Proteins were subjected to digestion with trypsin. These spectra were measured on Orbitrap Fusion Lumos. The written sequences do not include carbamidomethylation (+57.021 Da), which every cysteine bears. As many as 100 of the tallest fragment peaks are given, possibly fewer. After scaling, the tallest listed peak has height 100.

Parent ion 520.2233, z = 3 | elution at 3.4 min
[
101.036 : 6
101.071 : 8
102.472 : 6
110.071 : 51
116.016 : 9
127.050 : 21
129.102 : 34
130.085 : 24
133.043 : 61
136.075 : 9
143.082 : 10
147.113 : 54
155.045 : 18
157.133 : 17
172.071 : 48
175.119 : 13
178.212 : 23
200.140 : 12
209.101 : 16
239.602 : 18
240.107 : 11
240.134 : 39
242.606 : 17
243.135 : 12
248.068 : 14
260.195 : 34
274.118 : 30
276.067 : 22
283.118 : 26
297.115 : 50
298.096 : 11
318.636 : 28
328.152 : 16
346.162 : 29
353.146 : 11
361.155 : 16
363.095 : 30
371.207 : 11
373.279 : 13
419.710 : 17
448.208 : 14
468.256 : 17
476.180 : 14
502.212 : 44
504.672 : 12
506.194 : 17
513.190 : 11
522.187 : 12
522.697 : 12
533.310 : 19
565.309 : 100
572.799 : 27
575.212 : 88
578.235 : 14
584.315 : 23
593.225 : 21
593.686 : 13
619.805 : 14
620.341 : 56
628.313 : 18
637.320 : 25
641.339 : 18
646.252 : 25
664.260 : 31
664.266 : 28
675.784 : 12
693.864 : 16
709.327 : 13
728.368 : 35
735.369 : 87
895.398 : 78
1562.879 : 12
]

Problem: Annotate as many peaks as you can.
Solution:
147.11  y(1)
260.20  y(2)
373.28  y(3)
533.31  y(4)
620.34  y(5)
735.37  y(6)
895.40  y(7)
448.21  y(7) 2+
675.78  y(11) 2+
209.10  b(2)
346.16  b(3)
506.19  b(4)
593.23  b(5)
297.12  b(5) 2+
664.26  b(6)
593.69  b(10) 2+
129.10  y(1)-H2O
130.09  y(1)-NH3
328.15  b(3)-H2O
575.21  b(5)-H2O
646.25  b(6)-H2O
504.67  b(9)-H2O 2+
248.07  internal CS
298.10  internal HC
361.16  internal SCI
363.10  internal CDS
476.18  internal DSCI
522.19  internal HHCS
110.07  Imm-H
133.04  Imm-C(cam)

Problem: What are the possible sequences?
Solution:
1. AHHCSACDSCILK - 99%

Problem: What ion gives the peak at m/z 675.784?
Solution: The m/z 675.784 peak is y(11) 2+, meaning the last 11 residues (HCSACDSCILK), charge 2+.

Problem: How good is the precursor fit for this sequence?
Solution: The calculated m/z comes out at 520.2235, for an error of -0.4 ppm.

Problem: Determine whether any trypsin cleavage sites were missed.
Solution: Count: 0.